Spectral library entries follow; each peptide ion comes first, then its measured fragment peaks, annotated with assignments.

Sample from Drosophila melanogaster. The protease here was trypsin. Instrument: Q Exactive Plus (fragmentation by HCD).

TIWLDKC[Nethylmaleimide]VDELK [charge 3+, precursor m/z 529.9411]
112.113	25	?
120.081	8	?
129.102	17	y1-H2O
130.065	9	?
130.087	10	y1-NH3
132.081	3	?
142.123	4	?
143.118	6	?
147.113	16	y1
159.092	19	immonium W
171.077	3	?
175.119	3	?
183.186	5	?
187.144	100	a2
197.129	3	b2-H2O
211.181	44	?
215.067	7	?
215.139	16	b2
239.175	12	?
245.077	3	DE internal
247.144	4	?
248.161	5	?
255.149	8	?
260.197	10	y2
272.176	21	IW-CO internal
286.140	6	?
300.171	5	IW internal
314.098	3	?
314.134	5	?
332.109	4	?
349.222	5	?
354.203	5	?
361.245	4	?
371.229	4	y3-H2O
441.198	4	?
452.889	3	?
459.208	4	?
462.294	5	?
479.777	8	?
483.245	3	?
504.266	4	y4
515.355	4	?
537.760	6	y8++
550.300	3	?
568.311	3	?
575.319	3	?
594.304	10	y9++
603.336	3	y5
628.439	5	?
631.377	6	?
663.384	3	?
678.829	7	y10-NH3++
687.343	34	y10++
697.435	11	?
704.422	4	?
744.461	10	?
787.472	3	?
819.446	33	?
831.393	9	y6
842.536	4	?
959.486	3	y7
1074.513	16	y8
1114.488	3	?
1187.594	4	y9
Chance of being right: 99%

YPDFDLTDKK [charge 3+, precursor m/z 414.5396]
86.097	60	immonium L/I
88.040	6	immonium D
91.055	5	?
97.171	3	?
101.071	3	?
102.055	5	?
110.072	5	?
119.050	7	?
120.081	13	immonium F
129.102	24	y1-H2O
129.595	9	y2-NH3++
130.086	5	y1-NH3
136.076	100	immonium Y
138.108	4	y2++
145.097	5	?
147.044	11	?
147.113	12	y1
159.113	6	?
173.129	21	?
175.120	7	?
185.092	6	PD-CO internal
187.144	6	?
201.123	10	?
207.113	3	?
213.087	16	PD internal
221.129	11	?
226.119	3	?
233.128	5	a2
235.108	8	DF-CO internal
249.124	3	?
261.123	4	b2
263.103	3	DF internal
275.208	18	y2
294.182	3	?
302.687	4	y5++
318.145	3	?
354.182	5	?
360.156	4	PDF internal
360.185	9	y9+++
390.234	6	y3
398.250	7	?
425.262	3	?
442.208	4	?
466.751	12	?
475.183	13	PDFD internal
491.249	7	y8++
491.283	12	y4
498.749	11	?
530.769	5	y9-H2O++
537.278	4	?
539.775	27	y9++
554.298	3	?
572.285	4	?
581.352	9	?
588.265	3	PDFDL internal
604.365	6	y5
625.336	5	?
626.334	5	?
638.247	11	b5
719.392	6	y6
781.467	3	?
804.340	4	?
866.462	8	y7
981.490	7	y8
Chance of being right: 99%

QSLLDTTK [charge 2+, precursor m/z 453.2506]
63.909	3	?
63.911	14	?
70.066	22	?
72.082	42	?
74.061	7	immonium T
84.045	11	immonium Q-NH3
84.081	24	immonium K-NH3
86.097	100	immonium L/I
97.169	3	?
101.072	12	a1
102.055	9	?
104.053	9	?
110.072	15	?
112.087	3	?
115.087	3	?
120.081	11	?
126.055	3	?
128.107	18	?
129.102	32	y1-H2O
130.087	9	y1-NH3
136.076	6	?
143.082	3	?
147.113	18	y1
159.113	4	?
169.134	4	?
171.076	5	?
171.113	3	?
173.129	5	?
175.119	12	?
185.165	4	?
188.103	4	a2
197.129	3	?
198.087	6	b2-H2O
199.072	3	b2-NH3
199.181	7	LL-CO internal
200.140	3	?
209.103	3	?
215.139	4	?
216.098	3	b2
227.176	3	LL internal
243.134	3	?
248.161	5	y2
266.150	3	?
312.156	4	b3-NH3
324.118	5	?
345.705	3	y6++
349.208	11	y3
384.610	4	?
421.753	3	?
432.257	4	?
435.240	5	?
444.246	66	p-H2O++
446.225	4	y4-H2O
464.235	27	y4
539.283	6	b5-H2O
545.340	7	?
549.280	3	?
577.320	19	y5
663.323	6	?
677.350	4	?
690.402	6	y6
750.352	5	?
769.384	5	?
777.435	3	y7
Chance of being right: 99%

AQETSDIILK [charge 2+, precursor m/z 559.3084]
84.045	21	immonium E-H2O
84.082	65	immonium K-NH3
86.097	100	immonium L/I
89.072	69	?
89.074	7	?
97.168	9	?
97.171	12	?
101.072	22	immonium Q
102.056	11	immonium E
110.072	32	?
120.081	36	?
128.107	9	?
129.103	60	y1-H2O
130.086	16	y1-NH3
131.118	8	?
136.076	20	?
143.082	14	?
147.113	41	y1
154.050	20	?
155.082	7	?
171.076	9	?
171.113	7	?
172.108	10	a2
173.129	10	?
175.119	21	?
183.077	52	b2-NH3
199.181	30	?
200.103	90	b2
201.123	11	?
209.129	9	?
226.155	7	?
227.176	20	?
235.075	29	?
242.150	14	?
244.165	8	?
254.150	8	?
260.197	29	y2
288.203	8	?
329.146	8	b3
341.218	9	?
357.250	12	?
363.134	19	?
373.281	10	y3
476.216	7	?
486.365	7	y4
487.287	7	?
514.786	19	y9-H2O++
527.804	9	?
530.307	19	?
546.242	10	?
641.316	8	?
643.391	38	?
688.424	16	y6
756.472	22	?
789.472	33	y7
791.389	11	?
803.390	7	?
867.502	10	?
878.474	15	?
884.530	45	?
890.460	10	?
900.504	13	y8-H2O
918.514	80	y8
1029.547	14	y9-NH3
Chance of being right: 99%

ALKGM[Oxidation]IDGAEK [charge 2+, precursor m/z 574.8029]
84.081	21	immonium K-NH3
86.097	10	immonium L/I
90.986	2	?
97.170	6	?
102.055	5	immonium E
110.072	3	?
125.122	2	?
129.098	2	?
129.102	100	y1-H2O
130.086	6	y1-NH3
131.807	2	?
147.113	15	y1
157.134	24	a2
175.119	4	?
185.129	11	b2
242.186	4	LK internal
258.144	3	y2-H2O
258.526	2	?
261.157	2	?
276.155	3	y2
359.656	2	?
370.245	3	b4
379.731	2	?
404.215	16	y4
404.276	2	?
450.743	18	y9-CH4SO++
474.233	3	y9-NH3++
482.742	54	y9++
507.284	3	y10-CH4SO++
514.506	3	?
517.281	4	b5
519.242	6	y5
525.491	2	?
530.690	3	?
539.283	5	y10++
542.804	27	p-CH4SO++
558.293	2	?
561.271	3	?
565.797	6	p-H2O++
566.032	2	?
582.616	3	?
632.326	4	y6
755.883	3	?
772.384	20	y8-CH4SO
774.364	5	?
818.372	3	y8-H2O
836.383	35	y8
874.462	3	?
900.479	6	y9-CH4SO
964.477	12	y9
1002.495	4	b10
1101.057	2	?
Chance of being right: 99%